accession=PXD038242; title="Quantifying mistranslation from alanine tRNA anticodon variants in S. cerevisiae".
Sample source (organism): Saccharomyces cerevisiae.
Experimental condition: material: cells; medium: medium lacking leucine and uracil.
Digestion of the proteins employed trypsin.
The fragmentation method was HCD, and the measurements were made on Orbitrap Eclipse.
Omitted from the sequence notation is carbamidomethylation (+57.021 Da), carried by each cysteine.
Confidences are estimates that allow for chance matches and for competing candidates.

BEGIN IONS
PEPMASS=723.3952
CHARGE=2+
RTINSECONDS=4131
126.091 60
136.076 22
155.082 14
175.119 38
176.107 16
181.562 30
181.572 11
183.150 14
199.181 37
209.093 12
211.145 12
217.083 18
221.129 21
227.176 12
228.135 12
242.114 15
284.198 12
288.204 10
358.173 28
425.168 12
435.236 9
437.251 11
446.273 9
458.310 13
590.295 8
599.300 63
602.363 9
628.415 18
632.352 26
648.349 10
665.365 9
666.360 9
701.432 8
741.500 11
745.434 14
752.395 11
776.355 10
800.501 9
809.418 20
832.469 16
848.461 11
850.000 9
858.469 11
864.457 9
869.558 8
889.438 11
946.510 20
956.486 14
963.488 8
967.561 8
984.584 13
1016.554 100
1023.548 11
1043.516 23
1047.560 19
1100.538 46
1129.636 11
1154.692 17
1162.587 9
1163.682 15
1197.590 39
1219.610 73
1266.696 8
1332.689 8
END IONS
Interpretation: ILGDTNSIWALSR (99%)
Mods: none
Elemental formula: C64H104N18O20
Mass error: +5.8 ppm
Explained intensity: 25%
Taxon: Saccharomyces cerevisiae
Precursor neutral mass: 1444.776 Da
Residues whose order the peaks leave open: A10-S12
Peak labels: 175.119 (y1); 446.273 (y4); 632.352 (y5); 745.434 (y6); 832.469 (y7); 946.510 (y8); 1047.560 (y9); 1162.587 (y10); 1219.610 (y11); 1332.689 (y12); 227.176 (b2); 284.198 (b3); 199.181 (a2)